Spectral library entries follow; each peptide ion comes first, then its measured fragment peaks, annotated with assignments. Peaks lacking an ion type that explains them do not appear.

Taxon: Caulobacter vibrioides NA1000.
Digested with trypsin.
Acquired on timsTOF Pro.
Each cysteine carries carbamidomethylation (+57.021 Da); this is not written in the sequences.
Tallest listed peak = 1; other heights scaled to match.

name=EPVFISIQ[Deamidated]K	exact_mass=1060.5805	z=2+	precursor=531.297
Peak         Mass         height       annotation
---------------------------------------------------
1            233.165      0.058        int. FI-CO
2            258.145      0.041        y2-H2O
3            261.159      0.037        int. FI
4            276.153      0.140        y2
5            326.170      0.041        b3
6            389.241      0.113        y3
7            455.226      0.041        b4-H2O
8            476.271      1.000        y4
9            589.356      0.575        y5
10           736.423      0.704        y6
11           768.421      0.032        b7-H2O
12           835.489      0.149        y7
ID confidence: 99%

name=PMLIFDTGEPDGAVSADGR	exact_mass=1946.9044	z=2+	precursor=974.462
Peak         Mass         height       annotation
---------------------------------------------------
1            229.100      0.162        b2
2            232.140      0.121        y2
3            342.185      0.534        b3
4            347.166      0.086        y3
5            418.210      0.084        y4
6            427.273      0.199        a4
7            455.268      0.593        b4
8            505.235      0.256        y5
9            602.335      0.289        b5
10           604.302      0.204        y6
11           675.337      0.068        y7
12           717.360      0.384        b6
13           732.360      0.224        y8
14           800.409      0.061        b7-H2O
15           818.410      0.243        b7
16           944.449      1.000        y10
17           965.452      0.175        prec-H2O 2+
18           1004.479     0.510        b9
19           1073.487     0.093        y11
20           1130.516     0.188        y12
21           1231.552     0.188        y13
22           1346.593     0.136        y14
23           1443.683     0.105        b14
24           1493.656     0.150        y15
25           1719.818     0.123        y17
ID confidence: 99%